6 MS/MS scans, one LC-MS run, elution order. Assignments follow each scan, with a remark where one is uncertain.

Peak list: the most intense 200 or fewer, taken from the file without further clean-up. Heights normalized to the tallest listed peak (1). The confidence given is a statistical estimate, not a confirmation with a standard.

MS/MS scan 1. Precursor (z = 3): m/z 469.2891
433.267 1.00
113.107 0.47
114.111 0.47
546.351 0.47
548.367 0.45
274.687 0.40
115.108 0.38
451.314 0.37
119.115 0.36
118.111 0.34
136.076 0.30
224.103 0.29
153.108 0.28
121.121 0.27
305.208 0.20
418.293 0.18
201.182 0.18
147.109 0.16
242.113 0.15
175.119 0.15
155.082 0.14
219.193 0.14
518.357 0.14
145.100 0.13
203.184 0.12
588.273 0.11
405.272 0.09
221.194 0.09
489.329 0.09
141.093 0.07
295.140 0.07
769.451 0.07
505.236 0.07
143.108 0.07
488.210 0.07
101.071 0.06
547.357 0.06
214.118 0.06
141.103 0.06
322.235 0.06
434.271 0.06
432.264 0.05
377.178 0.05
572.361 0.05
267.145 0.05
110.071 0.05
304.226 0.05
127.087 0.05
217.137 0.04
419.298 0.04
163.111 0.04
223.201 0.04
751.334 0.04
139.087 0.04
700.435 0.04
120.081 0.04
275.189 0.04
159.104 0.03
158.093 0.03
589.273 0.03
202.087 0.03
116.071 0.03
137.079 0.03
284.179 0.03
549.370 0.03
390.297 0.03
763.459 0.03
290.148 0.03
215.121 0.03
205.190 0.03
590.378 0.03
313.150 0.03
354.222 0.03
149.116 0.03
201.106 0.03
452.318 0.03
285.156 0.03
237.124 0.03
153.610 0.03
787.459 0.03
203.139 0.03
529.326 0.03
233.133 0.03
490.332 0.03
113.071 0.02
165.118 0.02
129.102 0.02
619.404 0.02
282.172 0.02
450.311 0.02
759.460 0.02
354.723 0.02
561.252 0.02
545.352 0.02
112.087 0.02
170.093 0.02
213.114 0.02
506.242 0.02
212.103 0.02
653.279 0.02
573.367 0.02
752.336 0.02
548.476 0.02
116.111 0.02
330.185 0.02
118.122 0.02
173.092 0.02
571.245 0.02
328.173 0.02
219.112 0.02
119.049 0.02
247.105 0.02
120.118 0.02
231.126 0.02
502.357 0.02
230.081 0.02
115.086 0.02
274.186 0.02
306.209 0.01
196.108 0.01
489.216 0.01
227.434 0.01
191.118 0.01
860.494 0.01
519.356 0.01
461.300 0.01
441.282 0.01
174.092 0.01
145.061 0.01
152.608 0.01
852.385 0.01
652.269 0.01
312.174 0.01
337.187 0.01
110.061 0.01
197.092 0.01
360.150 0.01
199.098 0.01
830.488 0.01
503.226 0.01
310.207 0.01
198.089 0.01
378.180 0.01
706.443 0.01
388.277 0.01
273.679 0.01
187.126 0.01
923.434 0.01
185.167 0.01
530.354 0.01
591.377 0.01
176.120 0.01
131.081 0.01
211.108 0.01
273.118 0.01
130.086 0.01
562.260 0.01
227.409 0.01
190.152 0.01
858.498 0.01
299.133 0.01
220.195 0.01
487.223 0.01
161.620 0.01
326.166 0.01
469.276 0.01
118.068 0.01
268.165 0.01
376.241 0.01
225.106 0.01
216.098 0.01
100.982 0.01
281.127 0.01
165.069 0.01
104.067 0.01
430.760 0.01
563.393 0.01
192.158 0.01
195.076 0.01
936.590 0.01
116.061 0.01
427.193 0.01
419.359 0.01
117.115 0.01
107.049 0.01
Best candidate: [+304.2054]-QLPGSAPK[+304.2054]
Est. probability: 99%
Next best: none in contention
Share of listed intensity explained: 56% | Bonds covered: 6 of 7 | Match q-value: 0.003
Fragment matches:
mz,ion
101.071,immonium Q
113.107,tag reporter
114.111,tag reporter
115.108,tag reporter
116.111,tag reporter
117.115,tag reporter
118.111,tag reporter
118.122,tag reporter
119.115,tag reporter
120.118,tag reporter
121.121,tag reporter
216.098,internal GSA
224.103,internal PGS-H2O
225.106,internal PGS-H2O 13C
242.113,internal PGS
268.165,internal LPG
274.687,y2++
275.189,y2++ 13C
305.208,tag ion
306.209,tag ion 13C
310.207,y3++
313.150,internal PGSA
405.272,a1
430.760,y6++
433.267,b1
434.271,b1 13C
451.314,y1
452.318,y1 13C
518.357,a2
519.356,a2 13C
529.326,b2-NH3
530.354,y2-H2O
546.351,b2
547.357,b2 13C
548.367,y2
549.370,y2 13C
619.404,y3
759.460,a5
763.459,y5
769.451,b5-H2O
787.459,b5
858.498,b6

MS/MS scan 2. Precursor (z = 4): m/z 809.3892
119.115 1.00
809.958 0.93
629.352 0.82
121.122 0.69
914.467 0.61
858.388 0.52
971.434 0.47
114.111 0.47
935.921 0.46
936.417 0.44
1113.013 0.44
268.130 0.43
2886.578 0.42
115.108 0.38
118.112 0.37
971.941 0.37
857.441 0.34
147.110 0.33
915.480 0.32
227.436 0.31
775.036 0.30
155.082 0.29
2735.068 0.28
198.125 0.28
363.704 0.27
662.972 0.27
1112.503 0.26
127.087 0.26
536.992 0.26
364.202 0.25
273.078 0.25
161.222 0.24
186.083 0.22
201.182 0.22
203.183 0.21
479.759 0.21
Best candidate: [+304.2054]-GPP[+15.9949]GPMGPP[+15.9949]GLAGPP[+15.9949]GESGREGAP[+15.9949]GAEGSP[+15.9949]GR
Est. probability: 35%
Next best: none in contention
Fragment matches:
mz,ion
114.111,tag reporter
115.108,tag reporter
118.112,tag reporter
119.115,tag reporter
121.122,tag reporter
268.130,internal PP[+15.9949]G
629.352,b4
857.441,b6
858.388,y18++
914.467,b7
1112.503,y24++
1113.013,y24++ 13C

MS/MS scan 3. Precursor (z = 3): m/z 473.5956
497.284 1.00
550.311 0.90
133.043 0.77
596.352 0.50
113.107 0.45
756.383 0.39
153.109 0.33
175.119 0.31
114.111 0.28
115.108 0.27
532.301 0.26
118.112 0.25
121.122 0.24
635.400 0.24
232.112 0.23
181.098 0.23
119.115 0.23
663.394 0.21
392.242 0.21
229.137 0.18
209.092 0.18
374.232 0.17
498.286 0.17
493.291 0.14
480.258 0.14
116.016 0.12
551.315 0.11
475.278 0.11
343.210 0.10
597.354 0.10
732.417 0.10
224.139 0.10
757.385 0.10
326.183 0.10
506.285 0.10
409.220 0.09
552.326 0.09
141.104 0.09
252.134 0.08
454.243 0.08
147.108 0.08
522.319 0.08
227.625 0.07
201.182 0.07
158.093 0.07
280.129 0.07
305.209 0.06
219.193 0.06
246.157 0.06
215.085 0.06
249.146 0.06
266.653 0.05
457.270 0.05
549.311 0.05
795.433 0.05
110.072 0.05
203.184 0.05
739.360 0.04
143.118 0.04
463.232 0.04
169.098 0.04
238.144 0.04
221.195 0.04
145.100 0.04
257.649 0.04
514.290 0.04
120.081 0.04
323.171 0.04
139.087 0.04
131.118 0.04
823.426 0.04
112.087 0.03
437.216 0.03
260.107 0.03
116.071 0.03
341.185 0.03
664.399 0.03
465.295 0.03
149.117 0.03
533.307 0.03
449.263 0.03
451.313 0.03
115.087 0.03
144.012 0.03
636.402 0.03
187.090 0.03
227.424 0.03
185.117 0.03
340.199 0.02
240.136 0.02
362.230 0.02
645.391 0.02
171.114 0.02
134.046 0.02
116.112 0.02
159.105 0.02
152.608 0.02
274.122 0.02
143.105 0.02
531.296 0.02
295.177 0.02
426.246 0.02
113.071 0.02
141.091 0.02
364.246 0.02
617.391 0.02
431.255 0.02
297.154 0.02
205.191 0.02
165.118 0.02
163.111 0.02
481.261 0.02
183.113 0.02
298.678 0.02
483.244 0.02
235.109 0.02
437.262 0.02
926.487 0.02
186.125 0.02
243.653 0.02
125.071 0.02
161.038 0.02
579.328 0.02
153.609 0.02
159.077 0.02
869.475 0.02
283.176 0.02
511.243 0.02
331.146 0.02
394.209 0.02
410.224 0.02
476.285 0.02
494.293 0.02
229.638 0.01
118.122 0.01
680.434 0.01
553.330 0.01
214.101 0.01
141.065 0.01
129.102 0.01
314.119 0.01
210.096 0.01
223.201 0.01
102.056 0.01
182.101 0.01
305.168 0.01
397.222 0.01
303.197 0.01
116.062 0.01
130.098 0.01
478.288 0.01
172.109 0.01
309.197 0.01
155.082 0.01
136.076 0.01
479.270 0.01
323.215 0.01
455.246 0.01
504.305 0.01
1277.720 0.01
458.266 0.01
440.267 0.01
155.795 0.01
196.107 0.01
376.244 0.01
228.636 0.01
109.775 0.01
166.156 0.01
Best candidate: [+304.2054]-STGLC[+57.0215]VAT[-18.0106]PAR
Est. probability: 90%
Next best: none in contention
Share of listed intensity explained: 71% | Bonds covered: 10 of 10 | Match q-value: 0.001
Fragment matches:
mz,ion
112.087,immonium R-NH3
113.107,tag reporter
114.111,tag reporter
115.108,tag reporter
116.112,tag reporter
118.112,tag reporter
118.122,tag reporter
119.115,tag reporter
121.122,tag reporter
133.043,immonium C(cam)
134.046,immonium C(cam) 13C
141.065,internal TG-H2O
143.118,internal GL-CO
155.082,internal AT[-18.0106]
158.093,y1-NH3
159.077,internal TG
169.098,internal PA
171.114,internal GL
172.109,y3++
175.119,y1
181.098,internal T[-18.0106]P
182.101,internal T[-18.0106]P 13C
232.112,internal C[+57.0215]V-CO
240.136,y5-H2O++
246.157,y2
249.146,y5++
252.134,internal AT[-18.0106]P
260.107,internal C[+57.0215]V
274.122,internal LC[+57.0215]
298.678,y6++
323.171,internal AT[-18.0106]PA
326.183,y3-NH3
331.146,internal GLC[+57.0215]
343.210,y3
364.246,a1
392.242,b1
409.220,y4-NH3
410.224,y4-NH3 13C
426.246,y4
465.295,a2
475.278,b2-H2O
476.285,b2-H2O 13C
479.270,y5-H2O
480.258,y5-NH3
481.261,y5-NH3 13C
493.291,b2
494.293,b2 13C
497.284,y5
498.286,y5 13C
522.319,a3
532.301,b3-H2O
533.307,b3-H2O 13C
550.311,b3
551.315,b3 13C
579.328,y6-NH3
596.352,y6
597.354,y6 13C
635.400,a4
636.402,a4 13C
645.391,b4-H2O
663.394,b4
664.399,b4 13C
739.360,y7-NH3
756.383,y7
757.385,y7 13C
795.433,a5
823.426,b5
869.475,y8
926.487,y9

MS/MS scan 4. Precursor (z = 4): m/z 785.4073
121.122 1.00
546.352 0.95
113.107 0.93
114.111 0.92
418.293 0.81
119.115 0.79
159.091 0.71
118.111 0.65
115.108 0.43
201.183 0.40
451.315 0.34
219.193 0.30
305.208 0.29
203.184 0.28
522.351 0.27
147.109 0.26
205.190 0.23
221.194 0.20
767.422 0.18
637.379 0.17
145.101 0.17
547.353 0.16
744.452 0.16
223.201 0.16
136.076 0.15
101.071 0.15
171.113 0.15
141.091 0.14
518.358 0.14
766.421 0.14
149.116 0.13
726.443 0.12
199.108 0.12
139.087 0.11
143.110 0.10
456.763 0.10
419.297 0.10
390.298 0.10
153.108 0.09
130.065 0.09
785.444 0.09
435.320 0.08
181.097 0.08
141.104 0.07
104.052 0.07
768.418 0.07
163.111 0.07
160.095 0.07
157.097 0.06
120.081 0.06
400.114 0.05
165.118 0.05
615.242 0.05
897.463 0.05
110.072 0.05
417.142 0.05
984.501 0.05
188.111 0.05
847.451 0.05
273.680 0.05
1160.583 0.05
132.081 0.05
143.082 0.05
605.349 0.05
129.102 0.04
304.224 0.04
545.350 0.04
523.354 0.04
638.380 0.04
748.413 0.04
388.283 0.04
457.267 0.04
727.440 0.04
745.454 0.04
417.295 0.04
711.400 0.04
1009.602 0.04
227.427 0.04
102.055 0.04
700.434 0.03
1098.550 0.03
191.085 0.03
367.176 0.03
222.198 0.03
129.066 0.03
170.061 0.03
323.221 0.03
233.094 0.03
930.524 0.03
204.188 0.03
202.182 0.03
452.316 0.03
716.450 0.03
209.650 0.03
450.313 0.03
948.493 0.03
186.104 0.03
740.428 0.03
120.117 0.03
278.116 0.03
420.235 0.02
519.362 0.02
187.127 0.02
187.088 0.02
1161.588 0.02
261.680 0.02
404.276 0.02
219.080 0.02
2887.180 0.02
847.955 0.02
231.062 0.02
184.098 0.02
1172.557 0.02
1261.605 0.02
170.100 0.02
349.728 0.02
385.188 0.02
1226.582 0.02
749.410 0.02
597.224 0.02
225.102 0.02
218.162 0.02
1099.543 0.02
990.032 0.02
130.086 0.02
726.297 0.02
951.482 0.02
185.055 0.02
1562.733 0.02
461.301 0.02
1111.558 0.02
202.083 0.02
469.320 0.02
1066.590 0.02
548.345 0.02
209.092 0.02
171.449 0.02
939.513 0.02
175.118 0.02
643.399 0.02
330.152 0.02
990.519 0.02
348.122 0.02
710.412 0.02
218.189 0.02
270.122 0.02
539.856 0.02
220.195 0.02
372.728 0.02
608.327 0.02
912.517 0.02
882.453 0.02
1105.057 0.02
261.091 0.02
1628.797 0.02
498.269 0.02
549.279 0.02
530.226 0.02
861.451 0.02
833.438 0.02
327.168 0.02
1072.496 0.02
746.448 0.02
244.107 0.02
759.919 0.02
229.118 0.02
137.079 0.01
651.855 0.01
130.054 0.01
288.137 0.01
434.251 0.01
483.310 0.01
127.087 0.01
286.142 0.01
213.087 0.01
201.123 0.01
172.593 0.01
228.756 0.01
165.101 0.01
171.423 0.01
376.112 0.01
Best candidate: [+304.2054]-LQPTWN[+0.9840]DLGDK[+304.2054]YNSMEDAK[+304.2054]
Est. probability: 95%
Next best: none in contention
Share of listed intensity explained: 67% | Bonds covered: 14 of 18 | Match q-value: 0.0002
Fragment matches:
mz,ion
101.071,immonium Q
102.055,immonium E
104.052,immonium M
113.107,tag reporter
114.111,tag reporter
115.108,tag reporter
118.111,tag reporter
119.115,tag reporter
120.117,tag reporter
121.122,tag reporter
136.076,immonium Y
137.079,immonium Y 13C
159.091,immonium W
160.095,immonium W 13C
171.113,internal LG
181.097,internal PT-H2O
191.085,internal SM-CO
199.108,internal PT
201.123,internal DL-CO
219.080,internal SM
229.118,internal DL
231.062,internal N[+0.9840]D
233.094,internal ME-CO
261.091,internal ME
261.680,y2++
305.208,tag ion
348.122,internal SME
367.176,internal PTW-H2O
385.188,internal PTW
390.298,a1
417.142,internal WN[+0.9840]D
418.293,b1
419.297,b1 13C
451.315,y1
452.316,y1 13C
518.358,a2
519.362,a2 13C
522.351,y2
523.354,y2 13C
546.352,b2
547.353,b2 13C
605.349,internal GDK[+304.2054]
615.242,internal PTWN[+0.9840]D
637.379,y3
638.380,y3 13C
643.399,b3
710.412,internal K[+304.2054]YN
726.443,b4-H2O
727.440,b4-H2O 13C
744.452,b4
745.454,b4 13C
748.413,y4-H2O
749.410,y4-H2O 13C
766.421,y4
768.418,internal GDK[+304.2054]Y
847.451,y9++
847.955,y9++ 13C
897.463,y5
912.517,b5-H2O
930.524,b5
939.513,b11++
984.501,y6
1105.057,y14++
1160.583,b7
1161.588,b7 13C
1261.605,y8

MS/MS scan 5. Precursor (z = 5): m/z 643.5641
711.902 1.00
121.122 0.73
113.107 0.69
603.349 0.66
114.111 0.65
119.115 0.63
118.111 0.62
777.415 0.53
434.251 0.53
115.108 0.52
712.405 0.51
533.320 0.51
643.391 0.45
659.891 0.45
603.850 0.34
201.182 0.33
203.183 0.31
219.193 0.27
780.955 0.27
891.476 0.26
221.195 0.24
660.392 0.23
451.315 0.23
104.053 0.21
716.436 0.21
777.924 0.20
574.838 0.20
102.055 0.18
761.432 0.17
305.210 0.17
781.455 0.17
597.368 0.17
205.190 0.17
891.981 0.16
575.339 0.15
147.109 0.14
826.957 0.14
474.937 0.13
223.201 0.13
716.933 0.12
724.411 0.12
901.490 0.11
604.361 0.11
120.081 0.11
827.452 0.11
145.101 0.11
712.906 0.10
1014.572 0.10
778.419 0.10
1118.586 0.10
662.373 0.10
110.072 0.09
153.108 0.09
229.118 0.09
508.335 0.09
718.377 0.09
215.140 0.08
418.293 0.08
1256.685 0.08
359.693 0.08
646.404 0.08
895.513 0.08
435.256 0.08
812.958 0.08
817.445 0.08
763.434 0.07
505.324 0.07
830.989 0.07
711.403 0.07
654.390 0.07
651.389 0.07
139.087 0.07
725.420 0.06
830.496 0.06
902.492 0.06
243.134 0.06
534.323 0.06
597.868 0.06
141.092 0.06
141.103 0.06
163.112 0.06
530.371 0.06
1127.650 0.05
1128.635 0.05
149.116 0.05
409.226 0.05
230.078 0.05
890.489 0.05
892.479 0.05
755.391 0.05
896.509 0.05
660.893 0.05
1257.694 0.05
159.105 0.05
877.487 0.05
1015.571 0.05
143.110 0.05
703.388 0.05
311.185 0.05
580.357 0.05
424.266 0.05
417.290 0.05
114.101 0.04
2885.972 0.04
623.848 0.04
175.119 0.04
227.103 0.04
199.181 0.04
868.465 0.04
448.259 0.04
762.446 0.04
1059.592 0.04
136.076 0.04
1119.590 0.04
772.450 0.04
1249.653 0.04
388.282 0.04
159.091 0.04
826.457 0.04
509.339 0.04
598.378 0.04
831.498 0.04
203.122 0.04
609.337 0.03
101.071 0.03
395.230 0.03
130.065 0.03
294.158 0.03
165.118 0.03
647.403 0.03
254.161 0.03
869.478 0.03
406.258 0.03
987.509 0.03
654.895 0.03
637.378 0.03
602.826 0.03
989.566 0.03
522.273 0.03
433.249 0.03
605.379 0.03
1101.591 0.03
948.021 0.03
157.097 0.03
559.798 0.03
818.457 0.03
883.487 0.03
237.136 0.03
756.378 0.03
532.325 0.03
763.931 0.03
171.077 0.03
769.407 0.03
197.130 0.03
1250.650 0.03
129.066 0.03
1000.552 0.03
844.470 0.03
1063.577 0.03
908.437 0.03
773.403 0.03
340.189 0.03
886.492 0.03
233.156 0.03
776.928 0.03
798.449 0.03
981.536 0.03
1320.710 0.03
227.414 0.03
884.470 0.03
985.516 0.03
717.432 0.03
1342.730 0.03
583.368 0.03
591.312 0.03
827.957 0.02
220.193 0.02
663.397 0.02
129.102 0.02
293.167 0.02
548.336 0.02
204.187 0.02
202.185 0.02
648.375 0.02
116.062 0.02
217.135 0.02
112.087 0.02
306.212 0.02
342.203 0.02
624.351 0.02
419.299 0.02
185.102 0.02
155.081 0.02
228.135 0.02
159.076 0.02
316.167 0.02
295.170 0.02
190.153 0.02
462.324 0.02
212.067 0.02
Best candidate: [+304.2054]-EVLDK[+304.2054]NDMVELLGPRPFAEK[+304.2054] isolated at M+1
Est. probability: 99%
Next best: none in contention
Share of listed intensity explained: 64% | Bonds covered: 17 of 19 | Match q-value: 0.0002
Fragment matches:
mz,ion
102.055,immonium E
104.053,immonium M
112.087,immonium R-NH3
113.107,tag reporter
114.111,tag reporter
115.108,tag reporter
118.111,tag reporter
119.115,tag reporter
121.122,tag reporter
155.081,internal GP
215.140,internal EL-CO
229.118,internal LD
230.078,internal ND
243.134,internal EL
254.161,internal PR
305.210,tag ion
306.212,tag ion 13C
316.167,internal PFA
342.203,internal VEL
406.258,a1
424.266,internal LGPR
434.251,b1
435.256,b1 13C
448.259,y5++
451.315,y1
505.324,a2
533.320,b2
534.323,b2 13C
574.838,y7++
575.339,y7++ 13C
580.357,y2
597.368,b5++
597.868,b5++ 13C
603.349,y8++
603.850,y8++ 13C
646.404,b3
647.403,b3 13C
651.389,y3
654.390,b6++
654.895,b6++ 13C
659.891,y9++
660.392,y9++ 13C
660.893,y9++ 13C2
662.373,internal DK[+304.2054]N
703.388,b7-NH3++
711.902,b7++
712.405,b7++ 13C
712.906,b7++ 13C2
716.436,y10++
716.933,y10++ 13C
717.432,y10++ 13C2
761.432,b4
777.415,b8++
777.924,b8++ 13C
778.419,b8++ 13C2
780.955,y11++
781.455,y11++ 13C
826.957,b9++
827.452,b9++ 13C
827.957,b9++ 13C2
830.496,y12++
891.476,b10++
891.981,b10++ 13C
892.479,b10++ 13C2
895.513,y5
896.509,y5 13C
948.021,b11++

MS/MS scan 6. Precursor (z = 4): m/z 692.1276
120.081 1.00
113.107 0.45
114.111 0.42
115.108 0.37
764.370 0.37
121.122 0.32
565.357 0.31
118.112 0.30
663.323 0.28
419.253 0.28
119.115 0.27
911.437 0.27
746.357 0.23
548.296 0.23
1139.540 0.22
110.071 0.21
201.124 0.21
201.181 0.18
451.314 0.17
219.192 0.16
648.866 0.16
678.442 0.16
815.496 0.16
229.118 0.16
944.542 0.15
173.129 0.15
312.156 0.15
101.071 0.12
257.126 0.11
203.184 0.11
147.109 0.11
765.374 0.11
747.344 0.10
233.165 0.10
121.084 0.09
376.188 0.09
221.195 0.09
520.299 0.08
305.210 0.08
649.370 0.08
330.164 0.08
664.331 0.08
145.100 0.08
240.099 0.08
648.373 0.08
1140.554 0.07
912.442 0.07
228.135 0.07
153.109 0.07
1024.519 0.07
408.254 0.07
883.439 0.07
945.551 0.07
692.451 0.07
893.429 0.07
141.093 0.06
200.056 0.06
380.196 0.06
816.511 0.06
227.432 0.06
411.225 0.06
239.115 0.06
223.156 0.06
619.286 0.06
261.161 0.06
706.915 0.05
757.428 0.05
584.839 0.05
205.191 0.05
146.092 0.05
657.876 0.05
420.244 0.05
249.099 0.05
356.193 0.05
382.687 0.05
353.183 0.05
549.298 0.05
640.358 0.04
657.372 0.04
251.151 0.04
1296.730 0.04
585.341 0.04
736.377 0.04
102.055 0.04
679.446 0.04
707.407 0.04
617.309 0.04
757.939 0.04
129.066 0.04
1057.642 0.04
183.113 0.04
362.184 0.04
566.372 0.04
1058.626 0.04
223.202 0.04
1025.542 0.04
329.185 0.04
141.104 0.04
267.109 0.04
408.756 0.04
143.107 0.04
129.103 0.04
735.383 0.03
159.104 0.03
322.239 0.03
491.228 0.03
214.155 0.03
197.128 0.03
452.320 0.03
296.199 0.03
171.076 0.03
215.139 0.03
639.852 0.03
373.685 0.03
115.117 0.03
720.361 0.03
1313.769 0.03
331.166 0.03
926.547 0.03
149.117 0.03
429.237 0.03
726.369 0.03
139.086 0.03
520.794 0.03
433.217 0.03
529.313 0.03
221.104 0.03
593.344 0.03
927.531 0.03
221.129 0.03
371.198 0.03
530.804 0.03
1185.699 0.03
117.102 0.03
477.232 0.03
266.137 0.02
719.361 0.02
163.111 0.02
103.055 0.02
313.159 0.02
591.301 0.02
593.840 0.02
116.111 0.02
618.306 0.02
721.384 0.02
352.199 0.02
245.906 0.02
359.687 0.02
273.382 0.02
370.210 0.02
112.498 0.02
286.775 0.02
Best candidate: [+304.2054]-NEN[+0.9840]TFLDLTVQQIEHLNK[+304.2054]
Est. probability: 99%
Next best: none in contention
Share of listed intensity explained: 67% | Bonds covered: 17 of 17 | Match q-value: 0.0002 | Protein: UTP--glucose-1-phosphate uridylyltransferase (UGP2, A0A8C2QV41) | Position in protein: 143-160
Fragment matches:
mz,ion
101.071,immonium Q
102.055,immonium E
110.071,immonium H
113.107,tag reporter
114.111,tag reporter
115.108,tag reporter
115.117,tag reporter
116.111,tag reporter
117.102,tag reporter
118.112,tag reporter
119.115,tag reporter
121.122,tag reporter
173.129,internal TV-CO
183.113,internal TV-H2O
197.128,internal LT-H2O
201.124,internal TV
215.139,internal LT
223.156,internal HL-CO
228.135,internal VQ
229.118,internal LD
233.165,internal FL-CO
239.115,internal EH-CO
249.099,internal EH-H2O
251.151,internal HL
257.126,internal QQ
261.161,internal FL
267.109,internal EH
305.210,tag ion
312.156,internal DLT-H2O
313.159,internal DLT-H2O 13C
330.164,internal DLT
331.166,internal DLT 13C
356.193,internal VQQ
376.188,internal FLD
408.254,y4++
408.756,y4++ 13C
419.253,b1
451.314,y1
452.320,y1 13C
477.232,internal N[+0.9840]TFL
520.299,a2
529.313,y6++
548.296,b2
549.298,b2 13C
565.357,y2
584.839,y7-NH3++
585.341,y7-NH3++ 13C
593.344,y7++
648.373,y8-H2O++
648.866,y8-NH3++
649.370,y8-NH3++ 13C
657.372,y8++
657.876,y8++ 13C
663.323,b3
664.331,b3 13C
678.442,y3
679.446,y3 13C
706.915,y9++
736.377,a4
746.357,b4-H2O
747.344,b4-NH3
757.428,y10++
764.370,b4
765.374,b4 13C
815.496,y4
883.439,a5
893.429,b5-H2O
911.437,b5
912.442,b5 13C
944.542,y5
945.551,y5 13C
1024.519,b6
1139.540,b7
1185.699,y7
1296.730,y8-NH3

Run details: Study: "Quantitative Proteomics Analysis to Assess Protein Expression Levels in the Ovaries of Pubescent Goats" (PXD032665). The sample under study is from Capra hircus. The study compares ovarian protein abundance between prepubertal and pubertal goats of an indigenous breed to find proteins linked to puberty onset. Left ovaries from three prepubertal and three pubertal goats were labelled with iTRAQ, pooled and analysed together by LC-MS/MS. Sample conditions: strain: Anhui white goat; material: ovary; itraq mix: prepubertal and pubertal ovaries. Digestion was done with trypsin. Instrument | Q Exactive HF.